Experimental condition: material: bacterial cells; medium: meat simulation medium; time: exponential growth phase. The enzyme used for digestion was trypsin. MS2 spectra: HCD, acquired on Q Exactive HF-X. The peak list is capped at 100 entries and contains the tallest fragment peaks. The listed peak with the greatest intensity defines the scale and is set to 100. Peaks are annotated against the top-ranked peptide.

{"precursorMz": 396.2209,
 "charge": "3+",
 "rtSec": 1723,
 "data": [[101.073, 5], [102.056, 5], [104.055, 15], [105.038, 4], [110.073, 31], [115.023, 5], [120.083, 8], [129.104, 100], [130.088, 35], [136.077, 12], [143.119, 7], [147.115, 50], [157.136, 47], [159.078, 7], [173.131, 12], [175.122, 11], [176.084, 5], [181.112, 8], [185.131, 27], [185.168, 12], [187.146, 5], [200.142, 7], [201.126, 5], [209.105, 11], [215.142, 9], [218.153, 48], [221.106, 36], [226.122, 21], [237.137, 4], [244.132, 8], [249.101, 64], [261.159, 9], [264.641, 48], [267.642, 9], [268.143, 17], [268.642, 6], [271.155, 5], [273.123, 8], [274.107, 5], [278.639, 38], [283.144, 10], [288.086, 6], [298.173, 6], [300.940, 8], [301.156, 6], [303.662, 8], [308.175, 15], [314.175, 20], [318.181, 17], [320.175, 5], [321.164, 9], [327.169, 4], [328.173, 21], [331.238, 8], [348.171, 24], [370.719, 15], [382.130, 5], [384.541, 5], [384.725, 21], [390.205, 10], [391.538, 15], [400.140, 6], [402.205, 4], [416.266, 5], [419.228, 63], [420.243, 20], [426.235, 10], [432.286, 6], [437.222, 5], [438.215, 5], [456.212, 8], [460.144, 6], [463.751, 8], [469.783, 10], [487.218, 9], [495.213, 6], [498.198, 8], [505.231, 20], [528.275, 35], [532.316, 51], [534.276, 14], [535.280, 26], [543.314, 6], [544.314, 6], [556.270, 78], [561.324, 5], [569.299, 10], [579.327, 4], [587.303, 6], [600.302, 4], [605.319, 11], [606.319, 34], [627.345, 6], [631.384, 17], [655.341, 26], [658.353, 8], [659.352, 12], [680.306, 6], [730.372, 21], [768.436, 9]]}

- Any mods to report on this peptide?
  Yes, the peptide bears cyclisation to pyroglutamate on the N-terminus.

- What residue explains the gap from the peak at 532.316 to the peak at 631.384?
  Difference 99.068, in line with valine (V) (residue mass 99.068).

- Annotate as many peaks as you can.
  147.115 (y1 +K); 261.159 (y2 +N); 318.181 (y3 +G); 419.228 (y4 +T); 532.316 (y5 +I); 631.384 (y6 +V); 384.725 (y7 2+ +H); 420.243 (y8 2+ +A); 469.783 (y9 2+ +V); 249.101 (b2 +[Gln->pyro-Glu]-QH); 348.171 (b3 +V); 556.270 (b5 +AH); 278.639 (b5 2+); 655.341 (b6 +V); 328.173 (b6 2+); 463.751 (b9 2+ +ITG); 129.104 (y1-H2O); 130.088 (y1-NH3); 244.132 (y2-NH3); 301.156 (y3-NH3); 402.205 (y4-NH3); 426.235 (b8-H2O 2+); 221.106 (a2); 320.175 (a3); 528.275 (a5); 627.345 (a6); 159.078 (internal TG); 181.112 (internal AH-CO); 187.146 (internal IT-CO); 209.105 (internal AH); 215.142 (internal IT); 237.137 (internal HV); 273.123 (internal TGN); 308.175 (internal HVA); 101.073 (Imm-Q); 110.073 (Imm-H)

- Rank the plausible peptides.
  [Gln->pyro-Glu]-QHVAHVITGNK
ID confidence: 0.99

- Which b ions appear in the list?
  b2, b3, b5, b6 and b9.

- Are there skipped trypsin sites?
  It has none.